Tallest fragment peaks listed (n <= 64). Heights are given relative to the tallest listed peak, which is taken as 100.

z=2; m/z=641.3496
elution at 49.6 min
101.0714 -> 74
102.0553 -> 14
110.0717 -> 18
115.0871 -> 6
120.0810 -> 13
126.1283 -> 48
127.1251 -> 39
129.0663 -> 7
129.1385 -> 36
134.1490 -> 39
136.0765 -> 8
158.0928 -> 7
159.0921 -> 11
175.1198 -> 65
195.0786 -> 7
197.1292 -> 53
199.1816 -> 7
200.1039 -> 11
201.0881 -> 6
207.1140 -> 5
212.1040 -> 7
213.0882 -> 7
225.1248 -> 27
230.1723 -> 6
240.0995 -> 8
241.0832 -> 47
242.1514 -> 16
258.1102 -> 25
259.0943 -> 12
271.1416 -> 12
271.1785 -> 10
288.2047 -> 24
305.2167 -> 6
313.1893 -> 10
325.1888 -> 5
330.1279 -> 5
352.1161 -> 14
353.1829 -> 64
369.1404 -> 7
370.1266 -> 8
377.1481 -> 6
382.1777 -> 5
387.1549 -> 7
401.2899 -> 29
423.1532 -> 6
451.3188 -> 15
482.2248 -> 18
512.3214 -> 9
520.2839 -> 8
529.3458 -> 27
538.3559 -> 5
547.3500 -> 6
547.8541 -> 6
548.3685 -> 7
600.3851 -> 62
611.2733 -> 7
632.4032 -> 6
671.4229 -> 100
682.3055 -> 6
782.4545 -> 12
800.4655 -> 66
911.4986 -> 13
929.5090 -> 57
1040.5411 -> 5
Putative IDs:
- QLQ(-nh3)EEAAQLIR | 70%
- Q(-nh3)LQEEAAQLIR | 15%
The peaks do not settle the modification site.
Measured neutral mass: 1280.685 Da
Fragment assignments for the leading candidate:
- y1, 175.1198
- y2, 288.2047
- y3, 401.2899
- y4, 529.3458
- y5, 600.3851
- y6, 671.4229
- y7, 800.4655
- y8, 929.5090
- y9, 1040.5411
- b2, 242.1514
- b3, 353.1829
- b4, 482.2248
- b5, 611.2733
- b6, 682.3055
- y1-NH3, 158.0928
- y2-NH3, 271.1785
- y4-NH3, 512.3214
- y7-H2O, 782.4545
- y8-H2O, 911.4986
- b2-NH3, 225.1248
- a1, 101.0714
- a3, 325.1888
- int. AQ, 200.1039
- int. EA, 201.0881
- int. Q(-nh3)E-CO, 213.0882
- int. Q(-nh3)E, 241.0832
- int. EE, 259.0943
- int. AAQ, 271.1416
- int. AQL, 313.1893
- int. Q(-nh3)EE-H2O, 352.1161
- int. Q(-nh3)EE, 370.1266
- immonium E, 102.0553

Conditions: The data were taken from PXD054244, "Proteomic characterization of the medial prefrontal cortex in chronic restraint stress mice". Derived from Mus musculus. Enzymatic digestion was performed using trypsin. Spectra from Orbitrap Fusion Lumos.